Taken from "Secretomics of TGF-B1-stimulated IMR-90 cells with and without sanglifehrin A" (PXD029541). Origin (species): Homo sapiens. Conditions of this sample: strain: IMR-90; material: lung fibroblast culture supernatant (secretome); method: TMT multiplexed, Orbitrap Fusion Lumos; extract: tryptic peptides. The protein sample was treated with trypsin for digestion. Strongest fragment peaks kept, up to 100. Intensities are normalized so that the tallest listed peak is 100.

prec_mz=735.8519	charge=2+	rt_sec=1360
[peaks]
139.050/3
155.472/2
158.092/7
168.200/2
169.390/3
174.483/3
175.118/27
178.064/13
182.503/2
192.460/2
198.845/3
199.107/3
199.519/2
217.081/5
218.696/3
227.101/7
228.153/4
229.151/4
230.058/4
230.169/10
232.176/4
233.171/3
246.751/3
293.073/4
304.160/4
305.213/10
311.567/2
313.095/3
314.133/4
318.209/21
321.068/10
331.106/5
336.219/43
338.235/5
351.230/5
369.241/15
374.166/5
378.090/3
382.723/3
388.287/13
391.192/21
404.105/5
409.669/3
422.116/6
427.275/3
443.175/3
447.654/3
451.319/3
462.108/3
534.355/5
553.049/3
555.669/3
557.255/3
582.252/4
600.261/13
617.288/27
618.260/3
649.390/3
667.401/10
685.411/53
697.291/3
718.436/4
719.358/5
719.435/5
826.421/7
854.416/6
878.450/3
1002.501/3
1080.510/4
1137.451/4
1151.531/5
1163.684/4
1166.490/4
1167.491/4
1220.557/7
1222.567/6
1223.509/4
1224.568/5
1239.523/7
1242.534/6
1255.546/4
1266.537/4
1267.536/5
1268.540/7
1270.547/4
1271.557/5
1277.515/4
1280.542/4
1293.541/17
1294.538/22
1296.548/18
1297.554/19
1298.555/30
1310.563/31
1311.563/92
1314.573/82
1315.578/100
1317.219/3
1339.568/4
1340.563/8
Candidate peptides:
1. C[Carbamidomethyl]C[Carbamidomethyl]TK[TMTpro]PESER (favoured)
Marked peaks: 175.118 y1 | 304.160 y2 | 391.192 y3 | 617.288 y5 | 321.068 b2 | 422.116 b3 | 854.416 b4 | 1080.510 b6 | 158.092 y1-NH3 | 374.166 y3-NH3 | 600.261 y5-NH3 | 404.105 b3-H2O | 293.073 a2 | 826.421 a4 | 305.213 intact tag